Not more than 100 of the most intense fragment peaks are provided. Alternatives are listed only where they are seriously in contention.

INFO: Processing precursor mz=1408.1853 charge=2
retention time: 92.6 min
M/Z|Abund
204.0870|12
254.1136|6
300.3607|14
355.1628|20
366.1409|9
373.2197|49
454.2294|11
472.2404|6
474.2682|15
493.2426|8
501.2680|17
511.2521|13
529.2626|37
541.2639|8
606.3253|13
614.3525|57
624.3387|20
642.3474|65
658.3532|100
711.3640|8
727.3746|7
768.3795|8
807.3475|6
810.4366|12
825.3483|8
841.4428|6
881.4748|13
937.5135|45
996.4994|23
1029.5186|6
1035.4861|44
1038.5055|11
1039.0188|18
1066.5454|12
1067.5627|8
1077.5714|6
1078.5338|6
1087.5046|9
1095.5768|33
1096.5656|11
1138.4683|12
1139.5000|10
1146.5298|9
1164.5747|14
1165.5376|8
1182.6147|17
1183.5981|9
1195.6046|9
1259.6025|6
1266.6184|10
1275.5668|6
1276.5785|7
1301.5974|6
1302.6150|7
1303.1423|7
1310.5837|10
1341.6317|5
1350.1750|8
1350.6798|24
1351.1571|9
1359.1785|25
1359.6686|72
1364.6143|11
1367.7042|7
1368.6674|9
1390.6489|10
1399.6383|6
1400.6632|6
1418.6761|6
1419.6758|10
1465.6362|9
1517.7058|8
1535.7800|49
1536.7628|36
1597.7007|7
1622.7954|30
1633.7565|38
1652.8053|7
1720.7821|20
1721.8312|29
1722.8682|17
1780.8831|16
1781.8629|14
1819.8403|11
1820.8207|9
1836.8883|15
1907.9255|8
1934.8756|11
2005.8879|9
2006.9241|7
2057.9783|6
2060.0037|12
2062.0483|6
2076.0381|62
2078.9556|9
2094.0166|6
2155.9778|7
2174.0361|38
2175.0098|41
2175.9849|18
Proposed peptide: LPSSSGLPAADVSPATAEEPLS[+79.9663]PSTPTR (confidence 0.99)
Chemical formula: C117H192N31O47P
Calculated monoisotopic mass: 2814.3324 Da
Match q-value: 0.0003
Species: Homo sapiens
Annotated peaks:
  373.2197 y3
  474.2682 y4
  658.3532 y6
  825.3483 y7
  1035.4861 y9
  1364.6143 y12
  1633.7565 y15
  1720.7821 y16
  1819.8403 y17
  1934.8756 y18
  1087.5046 y21++
  1259.6025 y25++
  472.2404 b5
  529.2626 b6
  642.3474 b7
  810.4366 b9
  881.4748 b10
  996.4994 b11
  1095.5768 b12
  1182.6147 b13
  1350.6798 b15
  1780.8831 b19
  727.3746 y7-H3PO4
  807.3475 y7-H2O
  937.5135 y9-H3PO4
  1066.5454 y10-H3PO4
  1146.5298 y10-H2O
  1195.6046 y11-H3PO4
  1275.5668 y11-H2O
  1266.6184 y12-H3PO4
  1535.7800 y15-H3PO4
  768.3795 y15-H3PO4++
  1622.7954 y16-H3PO4
  1836.8883 y18-H3PO4
  1907.9255 y19-H3PO4
  2076.0381 y21-H3PO4
  2155.9778 y21-H2O
  1038.5055 y21-H3PO4++
  454.2294 b5-H2O
  511.2521 b6-H2O
  624.3387 b7-H2O
  1077.5714 b12-H2O
  2060.0037 b22-H3PO4
  501.2680 a6
  614.3525 a7
  1359.1785 p-H3PO4++
  355.1628 internal PAAD
  541.2639 internal PAADVS
  1276.5785 y11-H2O 13C
  1359.6686 p-H3PO4++ 13C

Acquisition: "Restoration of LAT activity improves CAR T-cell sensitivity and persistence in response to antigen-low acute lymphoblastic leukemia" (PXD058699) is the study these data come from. This sample is of Homo sapiens origin. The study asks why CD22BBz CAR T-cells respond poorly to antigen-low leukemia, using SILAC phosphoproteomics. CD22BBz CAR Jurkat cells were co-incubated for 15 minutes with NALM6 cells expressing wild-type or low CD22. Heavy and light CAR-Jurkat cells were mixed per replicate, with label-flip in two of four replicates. The sample: strain: Jurkat (CD22BBz CAR clone) co-incubated with NALM6; material: cells; time: 15 min co-incubation; extract: phosphopeptides (TiO2 and Fe-NTA enrichment); fraction: high pH fraction 11. Cleaved with trypsin. Instrument: Q Exactive HF-X, HCD.